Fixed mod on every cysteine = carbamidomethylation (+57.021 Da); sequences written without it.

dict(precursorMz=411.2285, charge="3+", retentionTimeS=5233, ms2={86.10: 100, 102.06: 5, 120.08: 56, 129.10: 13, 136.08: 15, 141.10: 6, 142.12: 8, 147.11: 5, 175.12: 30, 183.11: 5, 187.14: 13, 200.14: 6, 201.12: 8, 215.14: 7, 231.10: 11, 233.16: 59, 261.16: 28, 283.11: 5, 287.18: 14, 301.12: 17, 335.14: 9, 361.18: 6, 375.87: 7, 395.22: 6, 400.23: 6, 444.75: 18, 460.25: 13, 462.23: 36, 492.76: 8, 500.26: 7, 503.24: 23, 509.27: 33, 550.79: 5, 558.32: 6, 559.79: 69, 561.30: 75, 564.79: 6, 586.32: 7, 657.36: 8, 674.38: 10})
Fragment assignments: 175.12: y1 | 287.18: y4²⁺ | 395.22: y6²⁺ | 444.75: y7²⁺ | 509.27: y8²⁺ | 559.79: y9²⁺ | 215.14: b2 | 500.26: y8-H2O²⁺ | 550.79: y9-H2O²⁺ | 187.14: a2 | 86.10: Imm-L/I | 102.06: Imm-E
Leading candidate: ITEVTDELRR (very likely, 90%)
Mods: none
Elemental formula: C51H90N16O19
Calculated monoisotopic mass: 1230.6568 Da
Matched intensity: 40%
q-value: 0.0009
Stretches of unproven order: T5-D6, E7-R9

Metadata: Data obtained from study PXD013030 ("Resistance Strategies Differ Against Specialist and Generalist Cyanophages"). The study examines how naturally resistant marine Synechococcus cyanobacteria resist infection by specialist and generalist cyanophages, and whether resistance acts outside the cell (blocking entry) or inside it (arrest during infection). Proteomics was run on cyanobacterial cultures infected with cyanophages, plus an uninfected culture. Recorded for this sample: organism: Synechococcus; treatment: cyanophage infection. Digestion was done with trypsin. Spectra from Q Exactive, fragmentation method HCD.